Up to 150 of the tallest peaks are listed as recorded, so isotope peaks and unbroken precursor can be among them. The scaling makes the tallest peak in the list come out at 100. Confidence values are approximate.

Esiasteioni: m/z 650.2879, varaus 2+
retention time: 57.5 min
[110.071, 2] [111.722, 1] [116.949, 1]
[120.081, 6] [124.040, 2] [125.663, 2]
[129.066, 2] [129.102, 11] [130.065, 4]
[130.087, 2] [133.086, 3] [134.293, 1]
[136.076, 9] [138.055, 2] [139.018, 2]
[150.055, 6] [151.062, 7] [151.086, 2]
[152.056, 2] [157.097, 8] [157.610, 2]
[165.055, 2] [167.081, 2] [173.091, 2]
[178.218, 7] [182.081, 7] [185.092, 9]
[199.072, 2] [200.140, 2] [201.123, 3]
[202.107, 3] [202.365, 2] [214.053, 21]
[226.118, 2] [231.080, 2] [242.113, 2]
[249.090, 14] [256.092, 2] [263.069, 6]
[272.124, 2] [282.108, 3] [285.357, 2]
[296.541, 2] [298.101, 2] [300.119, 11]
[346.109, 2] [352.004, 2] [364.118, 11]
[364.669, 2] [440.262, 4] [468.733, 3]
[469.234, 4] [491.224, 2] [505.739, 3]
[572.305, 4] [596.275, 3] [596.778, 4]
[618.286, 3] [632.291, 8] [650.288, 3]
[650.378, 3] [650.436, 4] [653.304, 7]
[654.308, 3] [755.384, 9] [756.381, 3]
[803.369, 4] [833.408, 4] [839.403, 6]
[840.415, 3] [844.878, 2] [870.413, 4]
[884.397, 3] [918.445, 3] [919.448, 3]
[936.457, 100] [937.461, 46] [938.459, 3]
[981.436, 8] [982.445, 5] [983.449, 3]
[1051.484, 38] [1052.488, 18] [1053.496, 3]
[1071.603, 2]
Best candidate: TM[+15.9949]DPSVRWEY - near certain
PTMs: oxidation on M2
Molecular formula: C57H82N14O19S
Calculated mass: 1298.5601 Da
Precursor mass error: +0.9 ppm
Bond coverage: 6 of 9
Residues whose order the peaks leave open: T1-M2, S5-V6, W8-E9
Labelled peaks: immonium Y 136.08; y1 182.08; b2-CH4SO 185.09; b2-H2O 231.08; b2 249.09; M[+15.9949]D internal 263.07; b3-CH4SO 300.12; b3-H2O 346.11; b3 364.12; PSVR internal 440.26; y7(2+) 468.73; y7(2+) 13C 469.23; prec-CH4SO(2+) 618.29; prec(2+) 650.29; y4 653.30; y4 13C 654.31; PSVRWE internal 755.38; PSVRWE internal 13C 756.38; b7 803.37; y6 839.40; y7-H2O 918.45; y7-H2O 13C 919.45; y7 936.46; y7 13C 937.46; y7 13C2 938.46; y8 1051.48; y8 13C 1052.49; y8 13C2 1053.50

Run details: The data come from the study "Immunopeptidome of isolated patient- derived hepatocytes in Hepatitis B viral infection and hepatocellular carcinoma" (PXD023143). Sample: Homo sapiens. Sample details: extract: HLA-I bound peptides (immunoprecipitation). Sample preparation did not include digestion with a protease. The peptide ions were fragmented by HCD; the mass spectrometer was Orbitrap Fusion Lumos.